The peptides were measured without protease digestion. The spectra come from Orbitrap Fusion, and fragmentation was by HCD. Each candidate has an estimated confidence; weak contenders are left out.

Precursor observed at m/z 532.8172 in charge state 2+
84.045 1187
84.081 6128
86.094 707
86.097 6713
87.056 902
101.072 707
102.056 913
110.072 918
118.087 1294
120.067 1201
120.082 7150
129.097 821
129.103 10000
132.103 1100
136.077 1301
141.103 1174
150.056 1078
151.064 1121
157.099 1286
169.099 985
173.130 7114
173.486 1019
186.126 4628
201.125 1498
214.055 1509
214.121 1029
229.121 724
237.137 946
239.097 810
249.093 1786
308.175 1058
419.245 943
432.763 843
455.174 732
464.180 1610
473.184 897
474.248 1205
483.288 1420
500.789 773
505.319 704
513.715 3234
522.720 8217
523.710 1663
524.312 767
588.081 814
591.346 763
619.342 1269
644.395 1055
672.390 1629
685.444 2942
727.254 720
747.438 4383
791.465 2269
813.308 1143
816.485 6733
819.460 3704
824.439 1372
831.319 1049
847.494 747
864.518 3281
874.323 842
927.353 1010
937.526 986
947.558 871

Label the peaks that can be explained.
118.087 y1 +V, 864.518 y7, 432.763 y7++, 201.125 b2 +SL, 672.390 b6, 819.460 b7 +F, 947.558 b8 +K, 847.494 y7-NH3, 173.130 a2, 644.395 a6, 791.465 a7, 524.312 p-NH3++, 619.342 int. PRAFF, 747.438 int. PRAFFK, 84.081 K-NH3 immonium, 86.097 L/I immonium, 120.082 F immonium

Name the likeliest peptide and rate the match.
SLPRAFFKV
Probability correct: 95%